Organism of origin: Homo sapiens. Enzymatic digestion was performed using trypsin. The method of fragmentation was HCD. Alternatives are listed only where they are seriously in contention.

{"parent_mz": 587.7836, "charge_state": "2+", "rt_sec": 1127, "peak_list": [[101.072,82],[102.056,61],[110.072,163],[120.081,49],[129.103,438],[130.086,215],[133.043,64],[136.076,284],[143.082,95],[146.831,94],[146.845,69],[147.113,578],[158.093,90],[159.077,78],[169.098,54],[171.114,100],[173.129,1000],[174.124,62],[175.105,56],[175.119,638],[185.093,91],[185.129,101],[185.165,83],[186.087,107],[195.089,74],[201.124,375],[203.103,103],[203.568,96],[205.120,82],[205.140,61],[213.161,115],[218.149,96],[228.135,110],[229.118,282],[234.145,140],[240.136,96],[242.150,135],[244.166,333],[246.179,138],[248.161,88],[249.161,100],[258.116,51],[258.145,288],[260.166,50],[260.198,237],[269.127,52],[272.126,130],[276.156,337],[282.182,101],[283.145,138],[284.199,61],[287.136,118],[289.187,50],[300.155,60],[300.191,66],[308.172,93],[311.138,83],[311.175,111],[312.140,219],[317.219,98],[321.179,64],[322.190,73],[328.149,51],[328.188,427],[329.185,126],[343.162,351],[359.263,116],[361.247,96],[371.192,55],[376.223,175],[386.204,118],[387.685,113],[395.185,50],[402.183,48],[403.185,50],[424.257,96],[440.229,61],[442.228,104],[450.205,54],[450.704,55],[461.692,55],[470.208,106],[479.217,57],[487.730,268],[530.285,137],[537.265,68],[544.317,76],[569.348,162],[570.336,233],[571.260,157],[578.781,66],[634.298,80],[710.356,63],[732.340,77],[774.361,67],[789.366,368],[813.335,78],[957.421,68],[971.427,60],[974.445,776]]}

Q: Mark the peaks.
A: y1 +R at 175.119, y2 +F at 322.190, y4 +AH at 530.285, y6 +SD at 732.340, y7 +G at 789.366, y7++ at 395.185, y9 +GQ at 974.445, y9++ at 487.730, y10++ +V at 537.265, b2 +TV at 201.124, b3 +G at 258.145, b4 +Q at 386.204, y1-NH3 at 158.093, y3-NH3 at 442.228, y8-H2O++ at 450.205, y8-NH3++ at 450.704, y9-NH3 at 957.421, y9-NH3++ at 479.217, b3-H2O at 240.136, a2 at 173.129, precursor-H2O++ at 578.781, immonium Q at 101.072, immonium H at 110.072, immonium F at 120.081

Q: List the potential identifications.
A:
  TVGQGSDAHFR (very high)